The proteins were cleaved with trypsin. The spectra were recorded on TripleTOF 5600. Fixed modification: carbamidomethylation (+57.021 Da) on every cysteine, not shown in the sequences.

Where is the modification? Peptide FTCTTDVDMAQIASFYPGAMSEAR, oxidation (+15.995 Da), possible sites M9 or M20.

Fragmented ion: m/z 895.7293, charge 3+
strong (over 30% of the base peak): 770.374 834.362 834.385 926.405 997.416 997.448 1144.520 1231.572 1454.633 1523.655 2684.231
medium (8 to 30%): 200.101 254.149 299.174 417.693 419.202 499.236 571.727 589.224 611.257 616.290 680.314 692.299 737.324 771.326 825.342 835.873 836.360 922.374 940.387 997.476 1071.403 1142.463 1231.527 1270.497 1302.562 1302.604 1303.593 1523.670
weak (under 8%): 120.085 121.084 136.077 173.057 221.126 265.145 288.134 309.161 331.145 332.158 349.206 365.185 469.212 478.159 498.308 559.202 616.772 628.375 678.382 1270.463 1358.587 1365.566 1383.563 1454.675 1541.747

The modification is on M20: FTCTTDVDMAQIASFYPGAM[+15.9949]SEAR. Agreement with y8 at 834.385, y9 at 997.448 and y10 at 1144.520 is found for M20 but not for M9.

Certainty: near certain, 99%
Annotated peaks:
* 680.314 = y6
* 737.324 = y7
* 834.385 = y8
* 417.693 = y8++
* 997.448 = y9
* 1144.520 = y10
* 1231.527 = y11
* 1302.562 = y12
* 611.257 = b5
* 825.342 = b7
* 940.387 = b8
* 1071.403 = b9
* 1142.463 = b10
* 1270.497 = b11
* 1454.633 = b13
* 922.374 = b8-H2O
* 1365.566 = b12-H2O
* 1523.655 = b14-H2O
* 221.126 = a2
* 331.145 = int MAQ
* 469.212 = int ASFY
* 478.159 = int CTTD
* 136.077 = Imm-Y